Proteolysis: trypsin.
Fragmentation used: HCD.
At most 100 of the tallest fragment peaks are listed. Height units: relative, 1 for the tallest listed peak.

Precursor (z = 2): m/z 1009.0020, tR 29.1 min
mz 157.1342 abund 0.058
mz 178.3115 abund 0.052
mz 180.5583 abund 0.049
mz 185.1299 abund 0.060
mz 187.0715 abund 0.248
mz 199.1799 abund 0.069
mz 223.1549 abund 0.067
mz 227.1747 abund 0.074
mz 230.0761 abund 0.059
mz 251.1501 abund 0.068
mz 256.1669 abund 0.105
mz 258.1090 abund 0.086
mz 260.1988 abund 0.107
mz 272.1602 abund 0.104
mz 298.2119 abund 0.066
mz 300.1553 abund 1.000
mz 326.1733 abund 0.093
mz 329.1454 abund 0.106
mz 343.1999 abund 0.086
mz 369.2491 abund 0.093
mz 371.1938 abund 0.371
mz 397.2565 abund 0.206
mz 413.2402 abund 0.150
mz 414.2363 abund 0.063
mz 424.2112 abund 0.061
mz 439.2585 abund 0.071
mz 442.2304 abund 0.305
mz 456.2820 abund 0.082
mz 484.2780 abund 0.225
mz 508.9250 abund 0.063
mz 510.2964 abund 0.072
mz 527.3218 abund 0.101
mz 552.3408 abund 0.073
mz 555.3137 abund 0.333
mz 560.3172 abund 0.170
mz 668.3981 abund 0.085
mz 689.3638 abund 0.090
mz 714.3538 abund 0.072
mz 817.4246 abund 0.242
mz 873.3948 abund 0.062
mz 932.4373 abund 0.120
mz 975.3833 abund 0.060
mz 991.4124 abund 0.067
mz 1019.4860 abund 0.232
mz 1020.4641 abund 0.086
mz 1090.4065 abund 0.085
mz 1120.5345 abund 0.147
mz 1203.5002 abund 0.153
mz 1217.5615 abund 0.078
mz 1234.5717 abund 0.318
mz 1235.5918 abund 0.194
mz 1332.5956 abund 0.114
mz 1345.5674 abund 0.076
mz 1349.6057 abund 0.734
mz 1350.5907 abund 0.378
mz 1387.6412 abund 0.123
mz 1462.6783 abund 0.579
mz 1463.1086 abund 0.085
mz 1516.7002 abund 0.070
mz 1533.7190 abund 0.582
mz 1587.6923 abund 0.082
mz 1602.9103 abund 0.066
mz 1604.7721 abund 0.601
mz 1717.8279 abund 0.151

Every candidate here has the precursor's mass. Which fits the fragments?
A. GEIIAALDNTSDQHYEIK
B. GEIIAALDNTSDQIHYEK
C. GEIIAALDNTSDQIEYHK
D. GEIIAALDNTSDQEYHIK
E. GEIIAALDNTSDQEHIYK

D
Matched b and y ions stand at 18 for A, 17 for B, 17 for C, 20 for D and 18 for E.

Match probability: 0.99
Interpreted peaks:
260.1988: y2
397.2565: y3
560.3172: y4
689.3638: y5
817.4246: y6
932.4373: y7
1019.4860: y8
1120.5345: y9
1234.5717: y10
1349.6057: y11
1462.6783: y12
1533.7190: y13
1604.7721: y14
1717.8279: y15
187.0715: b2
300.1553: b3
413.2402: b4
484.2780: b5
555.3137: b6
668.3981: b7
1217.5615: y10-NH3
1516.7002: y13-NH3
272.1602: a3
456.2820: a5
527.3218: a6
157.1342: internal IA-CO
185.1299: internal IA
199.1799: internal II-CO
223.1549: internal HI-CO
227.1747: internal II
230.0761: internal DN
251.1501: internal HI
256.1669: internal IAA
258.1090: internal QE
298.2119: internal IIA
369.2491: internal IIAA
371.1938: internal AALD